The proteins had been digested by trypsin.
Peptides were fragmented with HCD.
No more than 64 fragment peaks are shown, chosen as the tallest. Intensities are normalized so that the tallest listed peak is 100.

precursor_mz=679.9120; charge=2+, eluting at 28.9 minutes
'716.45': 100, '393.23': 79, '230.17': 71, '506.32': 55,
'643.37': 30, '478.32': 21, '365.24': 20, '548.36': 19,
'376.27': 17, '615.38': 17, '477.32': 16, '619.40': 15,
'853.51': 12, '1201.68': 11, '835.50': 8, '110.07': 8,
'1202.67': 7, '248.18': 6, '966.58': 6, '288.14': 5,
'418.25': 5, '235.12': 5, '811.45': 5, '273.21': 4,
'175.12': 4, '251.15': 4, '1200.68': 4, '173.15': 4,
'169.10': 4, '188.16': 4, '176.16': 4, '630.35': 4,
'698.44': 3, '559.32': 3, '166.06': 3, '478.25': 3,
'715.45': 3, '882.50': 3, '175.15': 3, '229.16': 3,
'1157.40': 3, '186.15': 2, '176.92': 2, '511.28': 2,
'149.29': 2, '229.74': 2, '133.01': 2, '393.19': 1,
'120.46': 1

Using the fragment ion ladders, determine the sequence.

Taking the precursor at m/z 679.9120 with its charge of 2+, we get a neutral mass of 1357.809 Da.

From a start of water plus a proton (19.018), the y ions read from the C-terminal end:
y1 376.27: +357.25 = K(+229.16)
y2 477.32: +101.05 = T
y3 548.36: +71.04 = A
y4 619.40: +71.04 = A
y5 716.45: +97.05 = P
y6 853.51: +137.06 = H
y7 966.58: +113.07 = L/I
Interval from the last y ion to the full peptide (MH+): 392.24 = Y with the terminal +229.16

b series, N-terminal residue first, counted from a proton (1.007):
b1 393.23: +392.22 = Y with the terminal +229.16
b2 506.32: +113.09 = L/I
b3 643.37: +137.05 = H
b ion 882.50: +239.13 = residues left unassigned
From the last b ion up to MH+ less water: 458.31 = possibly K(+229.16) + T

This spectrum was matched to [+229.1629]-YIHPAATK[+229.1629], which has a computed mass of 1357.812 Da. These steps cannot tell L from I.

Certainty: firm, 99%
Peaks accounted for: 716.45 is y5; 393.23 is b1; 230.17 is intact tag; 506.32 is b2; 643.37 is b3; 478.32 is a2; 365.24 is a1; 548.36 is y3; 376.27 is y1; 615.38 is a3; 477.32 is y2; 619.40 is y4; 853.51 is y6; 835.50 is y6-H2O; 110.07 is immonium H; 966.58 is y7; 418.25 is y6-H2O++; 235.12 is int(HP); 251.15 is int(IH); 169.10 is int(PA); 698.44 is y5-H2O; 882.50 is b6